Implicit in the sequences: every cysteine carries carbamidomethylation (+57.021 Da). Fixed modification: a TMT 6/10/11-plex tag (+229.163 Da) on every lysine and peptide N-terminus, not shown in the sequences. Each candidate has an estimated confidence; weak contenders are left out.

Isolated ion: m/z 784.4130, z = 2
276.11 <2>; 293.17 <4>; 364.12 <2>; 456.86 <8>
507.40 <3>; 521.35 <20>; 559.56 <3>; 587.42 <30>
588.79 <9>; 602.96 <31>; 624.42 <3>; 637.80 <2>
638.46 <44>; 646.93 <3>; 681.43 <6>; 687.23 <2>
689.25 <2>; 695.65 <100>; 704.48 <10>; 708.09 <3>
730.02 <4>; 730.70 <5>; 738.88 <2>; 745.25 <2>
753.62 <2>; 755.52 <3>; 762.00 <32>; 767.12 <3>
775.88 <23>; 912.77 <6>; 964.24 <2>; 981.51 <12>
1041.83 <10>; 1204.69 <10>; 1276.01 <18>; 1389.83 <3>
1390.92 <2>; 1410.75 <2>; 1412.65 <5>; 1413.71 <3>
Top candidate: KPVEEYANC (confident, 99%)
Modifications: only the fixed ones; Chemical formula: C63[13C]8H112N14[15N]2O21S; Theoretical neutral mass: 1566.8118 Da; Bond coverage: 6 of 8; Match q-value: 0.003; Order not fixed by the main ion series: P2-E4
Interpreted peaks: y(2)-NH3 (276.11), y(2) (293.17), y(3) (364.12), b(4) 2+ (456.86), b(5) 2+ (521.35), a(1) (559.56), b(1) (587.42), b(6) 2+ (602.96), b(7) 2+ (638.46), b(8) 2+ (695.65), a(3) (755.52), b(4) (912.77), y(8) (981.51), b(5) (1041.83), b(6) (1204.69), b(7) (1276.01), b(8) (1389.83), b(8) M+1 (1390.92)

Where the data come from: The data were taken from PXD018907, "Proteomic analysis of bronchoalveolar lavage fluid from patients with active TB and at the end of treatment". The sample was taken from Homo sapiens. The sample: material: bronchoalveolar lavage fluid supernatant; mixed groups: active TB pretreatment and end of treatment in one TMT set; extract: albumin and IgG depleted, C18 StageTip fractionated peptides; fraction: fraction 4. The proteins had been digested by trypsin. Acquired on Orbitrap Fusion Lumos with CID. Low-resolution MS/MS; allow 0.5 m/z on fragment masses.